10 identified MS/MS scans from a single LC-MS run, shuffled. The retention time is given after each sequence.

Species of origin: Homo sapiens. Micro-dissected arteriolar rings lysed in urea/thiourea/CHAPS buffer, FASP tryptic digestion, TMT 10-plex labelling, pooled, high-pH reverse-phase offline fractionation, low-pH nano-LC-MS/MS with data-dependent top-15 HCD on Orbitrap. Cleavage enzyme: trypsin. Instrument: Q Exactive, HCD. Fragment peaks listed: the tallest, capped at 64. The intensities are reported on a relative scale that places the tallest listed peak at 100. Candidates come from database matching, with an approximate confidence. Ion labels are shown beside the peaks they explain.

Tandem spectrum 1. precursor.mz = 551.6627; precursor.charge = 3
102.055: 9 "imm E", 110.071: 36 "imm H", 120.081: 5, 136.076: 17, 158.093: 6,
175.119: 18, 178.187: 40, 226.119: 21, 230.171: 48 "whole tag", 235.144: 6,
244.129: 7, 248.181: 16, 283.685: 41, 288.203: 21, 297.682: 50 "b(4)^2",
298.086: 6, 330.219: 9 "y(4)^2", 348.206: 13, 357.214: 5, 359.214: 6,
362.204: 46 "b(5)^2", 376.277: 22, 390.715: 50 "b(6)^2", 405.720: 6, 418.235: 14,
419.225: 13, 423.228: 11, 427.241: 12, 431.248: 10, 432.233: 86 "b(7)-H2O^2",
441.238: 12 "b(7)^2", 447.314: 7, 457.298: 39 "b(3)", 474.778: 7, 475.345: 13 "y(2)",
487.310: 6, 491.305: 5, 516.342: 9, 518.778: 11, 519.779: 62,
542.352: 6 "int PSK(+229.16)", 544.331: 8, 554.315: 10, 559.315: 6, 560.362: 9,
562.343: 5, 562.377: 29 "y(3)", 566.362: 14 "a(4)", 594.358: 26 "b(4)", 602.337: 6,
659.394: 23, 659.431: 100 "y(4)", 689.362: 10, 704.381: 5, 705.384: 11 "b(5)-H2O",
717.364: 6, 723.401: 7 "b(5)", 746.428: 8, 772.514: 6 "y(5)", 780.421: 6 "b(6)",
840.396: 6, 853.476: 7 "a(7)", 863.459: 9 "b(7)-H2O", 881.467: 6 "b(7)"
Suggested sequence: (+229.16)-LGGHEGTIPSK(+229.16)V
Estimated probability: 99%
Elution time: 60.8 minutes

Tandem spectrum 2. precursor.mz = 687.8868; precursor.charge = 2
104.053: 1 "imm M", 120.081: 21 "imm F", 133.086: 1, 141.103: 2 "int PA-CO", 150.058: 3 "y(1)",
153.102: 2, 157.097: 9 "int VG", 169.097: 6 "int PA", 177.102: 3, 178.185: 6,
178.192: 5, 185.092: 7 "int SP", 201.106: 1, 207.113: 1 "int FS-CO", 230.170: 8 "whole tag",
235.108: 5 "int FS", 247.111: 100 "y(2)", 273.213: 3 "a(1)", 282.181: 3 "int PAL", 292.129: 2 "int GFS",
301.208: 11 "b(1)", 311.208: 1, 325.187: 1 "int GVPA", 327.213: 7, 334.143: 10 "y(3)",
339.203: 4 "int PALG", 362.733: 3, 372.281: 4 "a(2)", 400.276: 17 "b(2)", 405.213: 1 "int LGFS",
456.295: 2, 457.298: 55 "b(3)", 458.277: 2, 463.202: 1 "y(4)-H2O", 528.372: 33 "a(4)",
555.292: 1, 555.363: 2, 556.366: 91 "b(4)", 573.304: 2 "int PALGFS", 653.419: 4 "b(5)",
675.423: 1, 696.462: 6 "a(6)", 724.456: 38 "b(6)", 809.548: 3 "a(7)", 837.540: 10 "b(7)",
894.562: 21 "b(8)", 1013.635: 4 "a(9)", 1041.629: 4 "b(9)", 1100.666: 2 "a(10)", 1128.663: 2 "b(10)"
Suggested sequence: (+229.16)-AVGVPALGFSPM
Estimated probability: 99%
Elution time: 99.3 minutes

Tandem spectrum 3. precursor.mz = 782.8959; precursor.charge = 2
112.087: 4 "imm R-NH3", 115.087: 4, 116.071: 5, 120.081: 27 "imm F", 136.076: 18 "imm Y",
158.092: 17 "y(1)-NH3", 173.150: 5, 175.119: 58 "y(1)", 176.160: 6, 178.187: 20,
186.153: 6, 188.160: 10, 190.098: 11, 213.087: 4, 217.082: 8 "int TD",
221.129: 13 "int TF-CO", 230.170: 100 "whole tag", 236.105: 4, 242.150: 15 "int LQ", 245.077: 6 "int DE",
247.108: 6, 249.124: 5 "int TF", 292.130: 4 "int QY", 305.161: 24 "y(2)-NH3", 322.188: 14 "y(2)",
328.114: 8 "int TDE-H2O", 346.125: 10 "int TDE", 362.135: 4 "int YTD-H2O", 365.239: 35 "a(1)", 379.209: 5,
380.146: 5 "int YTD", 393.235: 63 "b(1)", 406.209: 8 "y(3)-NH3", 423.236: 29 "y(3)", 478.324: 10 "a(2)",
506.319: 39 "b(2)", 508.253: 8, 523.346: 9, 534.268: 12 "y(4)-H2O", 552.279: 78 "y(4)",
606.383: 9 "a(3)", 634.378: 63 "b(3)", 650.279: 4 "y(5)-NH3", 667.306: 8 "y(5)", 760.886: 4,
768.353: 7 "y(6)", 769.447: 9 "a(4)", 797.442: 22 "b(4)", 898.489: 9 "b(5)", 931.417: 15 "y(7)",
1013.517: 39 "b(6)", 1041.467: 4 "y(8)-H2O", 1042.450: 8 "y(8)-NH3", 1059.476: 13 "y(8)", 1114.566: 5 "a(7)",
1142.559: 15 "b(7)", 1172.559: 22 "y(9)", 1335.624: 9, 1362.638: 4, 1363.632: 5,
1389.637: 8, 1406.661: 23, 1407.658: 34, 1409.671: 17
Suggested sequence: (+229.16)-YLQYTDETFR
Estimated probability: 99%
Elution time: 75.2 minutes

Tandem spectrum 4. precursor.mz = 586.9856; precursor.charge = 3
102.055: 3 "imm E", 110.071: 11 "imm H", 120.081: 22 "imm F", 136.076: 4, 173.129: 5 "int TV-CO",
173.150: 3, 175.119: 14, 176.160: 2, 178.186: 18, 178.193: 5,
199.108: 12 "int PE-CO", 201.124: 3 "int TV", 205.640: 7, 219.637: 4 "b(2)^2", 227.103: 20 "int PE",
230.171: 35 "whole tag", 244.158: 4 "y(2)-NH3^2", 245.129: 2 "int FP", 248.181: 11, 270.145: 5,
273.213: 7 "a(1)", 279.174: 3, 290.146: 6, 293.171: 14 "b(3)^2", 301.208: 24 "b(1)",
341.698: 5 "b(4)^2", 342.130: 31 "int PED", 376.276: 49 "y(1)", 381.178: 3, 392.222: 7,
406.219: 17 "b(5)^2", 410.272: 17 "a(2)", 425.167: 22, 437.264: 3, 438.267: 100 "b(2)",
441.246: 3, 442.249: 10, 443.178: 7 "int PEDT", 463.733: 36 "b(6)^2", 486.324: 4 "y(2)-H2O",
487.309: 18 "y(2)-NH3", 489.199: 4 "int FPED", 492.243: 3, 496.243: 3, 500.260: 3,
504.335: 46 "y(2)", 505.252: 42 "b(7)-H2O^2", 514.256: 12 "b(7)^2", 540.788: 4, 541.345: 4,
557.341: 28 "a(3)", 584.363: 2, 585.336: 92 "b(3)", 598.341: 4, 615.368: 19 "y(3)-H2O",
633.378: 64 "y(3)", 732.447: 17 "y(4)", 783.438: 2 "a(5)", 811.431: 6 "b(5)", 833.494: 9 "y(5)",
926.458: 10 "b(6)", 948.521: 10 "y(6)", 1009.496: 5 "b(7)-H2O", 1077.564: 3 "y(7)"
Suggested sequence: (+229.16)-AHFPEDTVEQK(+229.16)
Estimated probability: 99%
Elution time: 54.8 minutes

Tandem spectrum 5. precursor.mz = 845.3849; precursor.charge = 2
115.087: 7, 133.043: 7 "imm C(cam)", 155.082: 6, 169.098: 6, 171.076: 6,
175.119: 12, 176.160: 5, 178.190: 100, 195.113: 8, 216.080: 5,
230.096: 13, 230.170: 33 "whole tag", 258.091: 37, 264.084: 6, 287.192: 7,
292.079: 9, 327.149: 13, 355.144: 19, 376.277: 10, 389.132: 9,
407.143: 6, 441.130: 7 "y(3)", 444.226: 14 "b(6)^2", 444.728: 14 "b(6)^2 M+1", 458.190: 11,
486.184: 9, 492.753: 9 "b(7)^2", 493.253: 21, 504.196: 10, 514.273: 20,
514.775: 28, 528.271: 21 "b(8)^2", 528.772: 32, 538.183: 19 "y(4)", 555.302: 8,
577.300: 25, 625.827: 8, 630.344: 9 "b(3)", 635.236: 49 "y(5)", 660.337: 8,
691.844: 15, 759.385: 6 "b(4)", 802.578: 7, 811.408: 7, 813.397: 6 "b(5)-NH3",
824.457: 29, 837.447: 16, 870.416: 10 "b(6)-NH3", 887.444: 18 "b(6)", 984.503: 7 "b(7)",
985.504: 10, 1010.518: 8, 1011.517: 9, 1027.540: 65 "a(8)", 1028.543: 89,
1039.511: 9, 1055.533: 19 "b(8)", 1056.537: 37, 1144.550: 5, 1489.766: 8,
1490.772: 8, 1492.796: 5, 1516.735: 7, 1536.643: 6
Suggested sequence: (+229.16)-ERDEAGPAPPC(+57.02)MM
Estimated probability: 98%
Elution time: 59.3 minutes

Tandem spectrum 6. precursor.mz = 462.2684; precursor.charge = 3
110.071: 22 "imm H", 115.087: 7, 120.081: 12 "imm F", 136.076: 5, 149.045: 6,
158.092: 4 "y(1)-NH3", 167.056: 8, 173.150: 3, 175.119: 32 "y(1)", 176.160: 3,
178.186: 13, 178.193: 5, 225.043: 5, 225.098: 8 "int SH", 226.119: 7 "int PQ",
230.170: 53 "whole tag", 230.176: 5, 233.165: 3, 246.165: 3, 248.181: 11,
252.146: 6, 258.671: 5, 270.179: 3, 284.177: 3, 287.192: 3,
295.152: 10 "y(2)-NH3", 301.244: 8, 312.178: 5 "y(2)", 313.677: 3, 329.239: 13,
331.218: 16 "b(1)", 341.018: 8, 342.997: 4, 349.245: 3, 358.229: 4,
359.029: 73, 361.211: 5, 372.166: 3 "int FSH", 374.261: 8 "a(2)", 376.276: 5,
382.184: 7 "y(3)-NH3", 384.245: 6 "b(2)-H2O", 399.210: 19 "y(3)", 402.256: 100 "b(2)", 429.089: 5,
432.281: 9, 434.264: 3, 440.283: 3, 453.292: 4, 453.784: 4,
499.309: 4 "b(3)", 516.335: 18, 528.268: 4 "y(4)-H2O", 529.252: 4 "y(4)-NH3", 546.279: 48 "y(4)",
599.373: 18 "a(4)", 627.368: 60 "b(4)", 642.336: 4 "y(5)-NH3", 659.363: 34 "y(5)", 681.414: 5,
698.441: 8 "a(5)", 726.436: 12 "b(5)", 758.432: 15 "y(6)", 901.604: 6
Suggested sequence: (+229.16)-TAPQVLFSHR
Estimated probability: 99%
Elution time: 61.9 minutes

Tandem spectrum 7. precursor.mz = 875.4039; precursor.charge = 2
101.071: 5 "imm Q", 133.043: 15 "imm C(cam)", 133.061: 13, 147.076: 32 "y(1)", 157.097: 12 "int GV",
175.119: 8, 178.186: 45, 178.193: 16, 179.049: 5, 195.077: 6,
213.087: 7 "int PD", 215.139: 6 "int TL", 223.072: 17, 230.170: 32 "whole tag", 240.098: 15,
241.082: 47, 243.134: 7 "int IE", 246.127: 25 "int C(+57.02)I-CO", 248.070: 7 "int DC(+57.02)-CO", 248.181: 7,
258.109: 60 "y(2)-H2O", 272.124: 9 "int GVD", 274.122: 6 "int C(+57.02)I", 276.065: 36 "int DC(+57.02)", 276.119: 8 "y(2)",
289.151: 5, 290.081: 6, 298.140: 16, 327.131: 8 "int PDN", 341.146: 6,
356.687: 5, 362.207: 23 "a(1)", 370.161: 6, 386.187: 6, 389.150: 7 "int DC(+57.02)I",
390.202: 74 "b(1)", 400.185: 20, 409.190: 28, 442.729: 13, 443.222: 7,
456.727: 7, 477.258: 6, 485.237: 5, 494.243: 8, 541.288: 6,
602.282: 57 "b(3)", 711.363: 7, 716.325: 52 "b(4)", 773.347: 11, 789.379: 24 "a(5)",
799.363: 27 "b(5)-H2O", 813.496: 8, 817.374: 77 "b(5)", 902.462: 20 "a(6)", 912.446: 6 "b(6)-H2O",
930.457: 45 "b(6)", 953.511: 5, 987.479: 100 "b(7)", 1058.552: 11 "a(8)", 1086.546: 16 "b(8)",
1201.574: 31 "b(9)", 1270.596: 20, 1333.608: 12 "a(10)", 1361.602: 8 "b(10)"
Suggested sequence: (+229.16)-C(+57.02)PDNTLGVDC(+57.02)IEQ
Estimated probability: 99%
Elution time: 68.1 minutes

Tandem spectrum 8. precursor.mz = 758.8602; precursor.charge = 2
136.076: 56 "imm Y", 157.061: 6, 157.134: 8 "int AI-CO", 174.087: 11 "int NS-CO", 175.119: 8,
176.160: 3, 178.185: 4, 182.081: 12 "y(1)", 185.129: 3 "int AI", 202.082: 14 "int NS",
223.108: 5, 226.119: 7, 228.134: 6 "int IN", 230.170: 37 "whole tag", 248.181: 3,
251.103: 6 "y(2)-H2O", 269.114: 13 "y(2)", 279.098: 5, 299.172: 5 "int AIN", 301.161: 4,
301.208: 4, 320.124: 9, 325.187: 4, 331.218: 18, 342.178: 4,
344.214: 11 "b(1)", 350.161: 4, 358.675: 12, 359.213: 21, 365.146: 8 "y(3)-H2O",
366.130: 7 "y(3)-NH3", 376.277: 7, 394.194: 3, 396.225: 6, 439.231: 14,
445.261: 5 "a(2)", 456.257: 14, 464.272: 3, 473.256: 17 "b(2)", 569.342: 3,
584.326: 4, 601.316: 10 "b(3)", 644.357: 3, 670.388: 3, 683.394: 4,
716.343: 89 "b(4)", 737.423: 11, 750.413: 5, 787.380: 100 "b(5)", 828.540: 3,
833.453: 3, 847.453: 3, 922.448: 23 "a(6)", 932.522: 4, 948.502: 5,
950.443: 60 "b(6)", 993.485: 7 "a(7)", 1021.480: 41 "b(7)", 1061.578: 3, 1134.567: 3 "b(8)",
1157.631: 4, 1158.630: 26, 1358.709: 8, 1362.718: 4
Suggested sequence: (+229.16)-NEQDAYAINSY
Estimated probability: 99%
Elution time: 63.8 minutes

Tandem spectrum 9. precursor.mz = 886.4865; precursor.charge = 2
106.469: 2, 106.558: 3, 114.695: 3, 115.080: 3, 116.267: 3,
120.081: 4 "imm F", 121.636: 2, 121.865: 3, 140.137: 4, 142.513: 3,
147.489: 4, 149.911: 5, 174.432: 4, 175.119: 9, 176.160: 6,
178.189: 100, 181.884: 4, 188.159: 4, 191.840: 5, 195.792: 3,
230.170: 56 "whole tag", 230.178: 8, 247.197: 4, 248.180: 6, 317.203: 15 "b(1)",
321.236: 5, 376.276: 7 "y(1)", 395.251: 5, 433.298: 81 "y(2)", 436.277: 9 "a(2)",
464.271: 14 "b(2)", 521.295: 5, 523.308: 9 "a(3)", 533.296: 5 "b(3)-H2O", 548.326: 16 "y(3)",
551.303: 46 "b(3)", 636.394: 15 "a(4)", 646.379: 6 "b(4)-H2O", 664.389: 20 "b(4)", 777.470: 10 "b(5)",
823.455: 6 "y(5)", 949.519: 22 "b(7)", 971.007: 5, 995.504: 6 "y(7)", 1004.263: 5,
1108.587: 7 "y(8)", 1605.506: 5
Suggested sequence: (+229.16)-SFSIIGDFQN(+0.98)GK(+229.16)
Estimated probability: 99%
Elution time: 95.2 minutes

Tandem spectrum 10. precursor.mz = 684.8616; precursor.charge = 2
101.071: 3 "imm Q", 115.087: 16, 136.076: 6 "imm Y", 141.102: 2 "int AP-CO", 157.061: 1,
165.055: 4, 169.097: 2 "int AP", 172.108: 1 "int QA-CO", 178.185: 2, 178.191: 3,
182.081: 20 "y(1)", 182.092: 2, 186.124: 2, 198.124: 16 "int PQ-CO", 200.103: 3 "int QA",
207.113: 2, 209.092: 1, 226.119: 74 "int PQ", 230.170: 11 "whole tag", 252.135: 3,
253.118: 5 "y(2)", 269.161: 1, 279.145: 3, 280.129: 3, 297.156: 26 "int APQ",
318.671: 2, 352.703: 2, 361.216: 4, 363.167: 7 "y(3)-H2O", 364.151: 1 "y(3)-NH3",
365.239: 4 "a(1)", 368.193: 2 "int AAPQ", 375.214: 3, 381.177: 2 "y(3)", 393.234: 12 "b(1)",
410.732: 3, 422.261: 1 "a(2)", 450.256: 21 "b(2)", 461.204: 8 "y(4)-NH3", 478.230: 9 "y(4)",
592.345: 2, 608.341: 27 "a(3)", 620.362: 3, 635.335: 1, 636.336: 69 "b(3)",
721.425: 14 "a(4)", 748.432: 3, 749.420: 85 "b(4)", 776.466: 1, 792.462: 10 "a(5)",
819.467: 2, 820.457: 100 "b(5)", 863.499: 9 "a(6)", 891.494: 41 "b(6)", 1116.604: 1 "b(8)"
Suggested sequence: (+229.16)-YGWLAAPQAY
Estimated probability: 99%
Elution time: 98.4 minutes